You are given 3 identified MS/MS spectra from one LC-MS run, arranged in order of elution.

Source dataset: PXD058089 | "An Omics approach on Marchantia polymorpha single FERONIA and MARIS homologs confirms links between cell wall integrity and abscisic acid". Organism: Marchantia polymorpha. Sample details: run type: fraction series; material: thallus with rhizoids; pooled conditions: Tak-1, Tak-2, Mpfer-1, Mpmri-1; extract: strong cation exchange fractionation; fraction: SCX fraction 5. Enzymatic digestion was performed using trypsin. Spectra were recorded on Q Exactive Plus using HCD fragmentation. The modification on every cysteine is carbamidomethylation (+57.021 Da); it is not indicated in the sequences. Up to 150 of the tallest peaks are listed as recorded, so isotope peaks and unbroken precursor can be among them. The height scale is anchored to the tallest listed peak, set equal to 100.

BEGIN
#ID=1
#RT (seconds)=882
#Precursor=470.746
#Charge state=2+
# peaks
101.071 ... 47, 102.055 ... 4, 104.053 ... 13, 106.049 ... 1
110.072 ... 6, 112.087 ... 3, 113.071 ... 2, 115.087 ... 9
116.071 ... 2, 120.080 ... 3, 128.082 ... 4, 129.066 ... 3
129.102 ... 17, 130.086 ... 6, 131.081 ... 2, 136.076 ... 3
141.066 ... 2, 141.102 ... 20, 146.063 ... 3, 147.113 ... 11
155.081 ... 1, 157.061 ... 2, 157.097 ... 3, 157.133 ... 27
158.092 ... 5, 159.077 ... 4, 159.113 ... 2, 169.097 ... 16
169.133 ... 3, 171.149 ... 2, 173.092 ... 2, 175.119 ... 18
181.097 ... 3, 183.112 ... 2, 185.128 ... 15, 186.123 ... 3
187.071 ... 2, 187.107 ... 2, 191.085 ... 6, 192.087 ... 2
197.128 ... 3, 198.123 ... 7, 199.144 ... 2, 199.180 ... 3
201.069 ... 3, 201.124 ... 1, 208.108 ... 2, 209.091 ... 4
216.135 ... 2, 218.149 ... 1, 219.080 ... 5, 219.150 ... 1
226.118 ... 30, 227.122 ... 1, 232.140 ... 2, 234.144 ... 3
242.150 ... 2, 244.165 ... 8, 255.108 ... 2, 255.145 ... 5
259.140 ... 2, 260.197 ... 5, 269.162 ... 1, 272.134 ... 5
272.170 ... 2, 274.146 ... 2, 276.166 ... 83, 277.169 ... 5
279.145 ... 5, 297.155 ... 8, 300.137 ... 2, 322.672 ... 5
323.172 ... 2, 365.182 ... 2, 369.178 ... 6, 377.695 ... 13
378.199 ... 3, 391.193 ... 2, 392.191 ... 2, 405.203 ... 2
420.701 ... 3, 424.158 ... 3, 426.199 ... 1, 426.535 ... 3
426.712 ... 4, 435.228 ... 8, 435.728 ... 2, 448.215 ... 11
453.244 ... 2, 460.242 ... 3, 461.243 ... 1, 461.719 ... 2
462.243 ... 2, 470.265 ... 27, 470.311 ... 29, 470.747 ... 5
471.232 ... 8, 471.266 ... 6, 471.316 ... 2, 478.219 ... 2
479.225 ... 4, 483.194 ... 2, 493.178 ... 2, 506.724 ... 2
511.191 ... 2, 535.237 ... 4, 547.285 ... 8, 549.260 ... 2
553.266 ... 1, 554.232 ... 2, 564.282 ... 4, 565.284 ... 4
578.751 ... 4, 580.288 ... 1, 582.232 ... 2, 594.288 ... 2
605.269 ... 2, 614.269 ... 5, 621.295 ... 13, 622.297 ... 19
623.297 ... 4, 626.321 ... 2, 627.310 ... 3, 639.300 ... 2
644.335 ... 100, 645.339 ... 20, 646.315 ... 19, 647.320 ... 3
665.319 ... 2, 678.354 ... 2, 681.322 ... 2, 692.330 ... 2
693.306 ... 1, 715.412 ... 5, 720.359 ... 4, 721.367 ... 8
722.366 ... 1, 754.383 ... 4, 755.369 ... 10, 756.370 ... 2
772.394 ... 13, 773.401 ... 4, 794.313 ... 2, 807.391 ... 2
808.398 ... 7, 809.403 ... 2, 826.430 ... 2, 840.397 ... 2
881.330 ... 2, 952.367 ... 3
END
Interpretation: APQPVGDTR (confident, 99%)
Modified residues: none
Bonds covered: 8 of 8
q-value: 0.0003
Peaks accounted for: {"175.119": "y1", "276.166": "y2", "391.193": "y3", "448.215": "y4", "547.285": "y5", "274.146": "y5++", "644.335": "y6", "322.672": "y6++", "772.394": "y7", "435.228": "y8++", "169.097": "b2", "297.155": "b3", "665.319": "b7", "158.092": "y1-NH3", "259.140": "y2-NH3", "626.321": "y6-H2O", "627.310": "y6-NH3", "754.383": "y7-H2O", "755.369": "y7-NH3", "377.695": "y7-H2O++", "426.712": "y8-NH3++", "279.145": "b3-H2O", "141.102": "a2", "269.162": "a3", "470.747": "parent++", "129.102": "int(VG-CO)", "157.097": "int(VG)", "169.133": "int(PV-CO)", "197.128": "int(PV)", "198.123": "int(PQ-CO)", "226.118": "int(PQ)", "323.172": "int(PQP)", "369.178": "int(PVGD)", "594.288": "int(PQPVGD)", "101.071": "Imm-Q", "112.087": "Imm-R-NH3", "227.122": "int(PQ) 13C", "277.169": "y2 13C", "378.199": "y7-H2O++ 13C", "435.728": "y8++ 13C", "645.339": "y6 13C", "756.370": "y7-NH3 13C", "773.401": "y7 13C"}

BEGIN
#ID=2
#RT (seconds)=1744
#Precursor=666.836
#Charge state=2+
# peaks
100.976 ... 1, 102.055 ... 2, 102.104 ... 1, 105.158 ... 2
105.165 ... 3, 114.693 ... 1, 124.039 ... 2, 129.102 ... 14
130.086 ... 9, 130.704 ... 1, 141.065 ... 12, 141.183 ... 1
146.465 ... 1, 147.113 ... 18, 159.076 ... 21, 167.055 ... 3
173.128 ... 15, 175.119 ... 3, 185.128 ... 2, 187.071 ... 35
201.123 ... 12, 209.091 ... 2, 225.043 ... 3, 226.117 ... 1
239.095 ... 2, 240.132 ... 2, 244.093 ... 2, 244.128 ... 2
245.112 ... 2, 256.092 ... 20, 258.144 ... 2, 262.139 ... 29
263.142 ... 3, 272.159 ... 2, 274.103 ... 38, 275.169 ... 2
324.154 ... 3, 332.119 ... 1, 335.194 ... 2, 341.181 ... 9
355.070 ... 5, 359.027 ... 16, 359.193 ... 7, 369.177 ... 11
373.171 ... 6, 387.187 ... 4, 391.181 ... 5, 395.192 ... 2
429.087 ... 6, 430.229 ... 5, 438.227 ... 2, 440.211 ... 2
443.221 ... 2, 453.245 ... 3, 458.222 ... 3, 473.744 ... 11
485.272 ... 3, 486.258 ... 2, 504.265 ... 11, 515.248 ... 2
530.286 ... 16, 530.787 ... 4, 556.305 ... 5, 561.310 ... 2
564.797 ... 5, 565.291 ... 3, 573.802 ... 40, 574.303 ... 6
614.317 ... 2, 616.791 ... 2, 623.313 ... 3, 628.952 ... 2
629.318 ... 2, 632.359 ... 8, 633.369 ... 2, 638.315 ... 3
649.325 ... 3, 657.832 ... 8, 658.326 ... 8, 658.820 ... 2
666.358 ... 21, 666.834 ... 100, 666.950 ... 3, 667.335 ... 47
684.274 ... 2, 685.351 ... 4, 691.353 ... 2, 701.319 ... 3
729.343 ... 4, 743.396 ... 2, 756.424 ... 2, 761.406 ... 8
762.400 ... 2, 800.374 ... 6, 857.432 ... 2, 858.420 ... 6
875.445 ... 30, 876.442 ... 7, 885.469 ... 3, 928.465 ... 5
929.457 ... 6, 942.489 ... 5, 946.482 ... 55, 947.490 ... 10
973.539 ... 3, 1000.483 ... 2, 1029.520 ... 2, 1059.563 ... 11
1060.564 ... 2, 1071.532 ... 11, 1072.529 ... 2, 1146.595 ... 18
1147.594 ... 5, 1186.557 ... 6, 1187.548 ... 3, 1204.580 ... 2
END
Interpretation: GESLANEKLEDK (confident, 99%)
Modified residues: none
Bonds covered: 10 of 11
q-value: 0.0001
Peaks accounted for: {"147.113": "y1", "262.139": "y2", "391.181": "y3", "504.265": "y4", "632.359": "y5", "761.406": "y6", "875.445": "y7", "438.227": "y7++", "946.482": "y8", "473.744": "y8++", "1059.563": "y9", "530.286": "y9++", "1146.595": "y10", "573.802": "y10++", "187.071": "b2", "274.103": "b3", "387.187": "b4", "458.222": "b5", "942.489": "b9", "1071.532": "b10", "1186.557": "b11", "129.102": "y1-H2O", "130.086": "y1-NH3", "244.128": "y2-H2O", "245.112": "y2-NH3", "373.171": "y3-H2O", "486.258": "y4-H2O", "743.396": "y6-H2O", "857.432": "y7-H2O", "858.420": "y7-NH3", "928.465": "y8-H2O", "929.457": "y8-NH3", "564.797": "y10-H2O++", "565.291": "y10-NH3++", "629.318": "y11-H2O++", "256.092": "b3-H2O", "369.177": "b4-H2O", "440.211": "b5-H2O", "159.076": "a2", "359.193": "a4", "430.229": "a5", "657.832": "parent-H2O++", "666.834": "parent++", "173.128": "int(SL-CO)", "185.128": "int(LA)", "201.123": "int(SL)", "240.132": "int(EK-H2O)", "244.093": "int(NE)", "258.144": "int(EK)", "272.159": "int(SLA)", "443.221": "int(ANEK)", "485.272": "int(NEKL)", "102.055": "Imm-E", "263.142": "y2 13C", "530.787": "y9++ 13C", "574.303": "y10++ 13C", "667.335": "parent++ 13C", "876.442": "y7 13C", "947.490": "y8 13C", "1060.564": "y9 13C", "1072.529": "b10 13C", "1147.594": "y10 13C"}

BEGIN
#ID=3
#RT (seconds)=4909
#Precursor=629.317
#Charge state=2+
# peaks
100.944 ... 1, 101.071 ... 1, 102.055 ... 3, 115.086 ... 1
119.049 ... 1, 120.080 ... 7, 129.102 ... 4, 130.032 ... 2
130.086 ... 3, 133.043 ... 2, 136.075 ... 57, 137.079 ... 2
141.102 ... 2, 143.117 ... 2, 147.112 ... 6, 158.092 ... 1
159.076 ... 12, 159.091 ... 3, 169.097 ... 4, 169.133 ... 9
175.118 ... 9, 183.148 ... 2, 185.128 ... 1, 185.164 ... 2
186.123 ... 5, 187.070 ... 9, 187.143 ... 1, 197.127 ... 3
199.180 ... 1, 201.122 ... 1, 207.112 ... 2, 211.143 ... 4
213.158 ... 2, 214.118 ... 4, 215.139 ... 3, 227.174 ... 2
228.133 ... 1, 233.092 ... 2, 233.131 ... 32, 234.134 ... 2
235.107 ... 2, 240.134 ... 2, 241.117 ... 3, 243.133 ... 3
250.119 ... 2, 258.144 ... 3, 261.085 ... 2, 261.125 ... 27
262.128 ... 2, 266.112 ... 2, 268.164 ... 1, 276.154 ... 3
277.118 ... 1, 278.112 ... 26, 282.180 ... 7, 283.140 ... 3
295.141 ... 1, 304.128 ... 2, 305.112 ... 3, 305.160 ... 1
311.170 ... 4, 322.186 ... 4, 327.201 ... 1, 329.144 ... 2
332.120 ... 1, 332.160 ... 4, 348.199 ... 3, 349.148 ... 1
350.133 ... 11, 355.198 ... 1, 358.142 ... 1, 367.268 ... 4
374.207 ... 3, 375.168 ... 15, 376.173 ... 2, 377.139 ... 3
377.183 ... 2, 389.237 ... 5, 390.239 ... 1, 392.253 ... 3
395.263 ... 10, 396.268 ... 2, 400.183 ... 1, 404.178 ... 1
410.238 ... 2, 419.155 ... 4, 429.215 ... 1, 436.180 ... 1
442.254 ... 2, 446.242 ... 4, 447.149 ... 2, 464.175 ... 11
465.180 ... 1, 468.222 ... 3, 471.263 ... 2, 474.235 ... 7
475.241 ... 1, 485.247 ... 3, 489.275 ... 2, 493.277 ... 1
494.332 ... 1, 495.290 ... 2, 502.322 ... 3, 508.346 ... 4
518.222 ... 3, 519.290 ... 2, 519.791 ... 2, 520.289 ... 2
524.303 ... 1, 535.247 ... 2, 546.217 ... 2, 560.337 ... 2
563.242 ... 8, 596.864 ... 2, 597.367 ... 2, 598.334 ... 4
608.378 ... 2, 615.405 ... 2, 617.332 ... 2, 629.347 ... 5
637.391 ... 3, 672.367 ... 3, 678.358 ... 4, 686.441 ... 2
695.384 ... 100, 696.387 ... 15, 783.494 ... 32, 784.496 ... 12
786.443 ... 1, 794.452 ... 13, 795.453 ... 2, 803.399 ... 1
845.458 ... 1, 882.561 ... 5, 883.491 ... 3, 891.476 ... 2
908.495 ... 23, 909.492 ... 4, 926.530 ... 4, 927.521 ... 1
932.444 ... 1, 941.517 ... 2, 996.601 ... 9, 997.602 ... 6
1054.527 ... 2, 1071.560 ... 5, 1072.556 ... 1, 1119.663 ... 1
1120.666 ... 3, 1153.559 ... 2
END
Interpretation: DAYNVPLYFR (confident, 99%)
Modified residues: none
Bonds covered: 8 of 9
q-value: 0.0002
Peaks accounted for: {"175.118": "y1", "322.186": "y2", "485.247": "y3", "598.334": "y4", "695.384": "y5", "348.199": "y5++", "794.452": "y6", "908.495": "y7", "1071.560": "y8", "187.070": "b2", "350.133": "b3", "464.175": "b4", "563.242": "b5", "158.092": "y1-NH3", "305.160": "y2-NH3", "468.222": "y3-NH3", "678.358": "y5-NH3", "891.476": "y7-NH3", "446.242": "y7-NH3++", "1054.527": "y8-NH3", "332.120": "b3-H2O", "447.149": "b4-NH3", "546.217": "b5-NH3", "159.076": "a2", "436.180": "a4", "535.247": "a5", "169.133": "int(VP-CO)", "183.148": "int(PL-CO)", "186.123": "int(NV-CO)", "197.127": "int(VP)", "207.112": "int(AY-CO)", "211.143": "int(PL)", "214.118": "int(NV)", "235.107": "int(AY)", "250.119": "int(YN-CO)", "278.112": "int(YN)", "311.170": "int(NVP)", "349.148": "int(AYN)", "374.207": "int(PLY)", "377.183": "int(YNV)", "120.080": "Imm-F", "136.075": "Imm-Y", "137.079": "Imm-Y 13C", "465.180": "b4 13C", "696.387": "y5 13C", "795.453": "y6 13C", "909.492": "y7 13C", "1072.556": "y8 13C"}
Apparently also in the isolation window: M[Oxidation]LNVPALIIEK [z=2] - y1 147.112, b2 261.125, y2 276.154, b3 375.168, y3 389.237, b4 474.235, y4 502.322, y5 615.405, y6 686.441, y7 783.494, y8 882.561, y9 996.601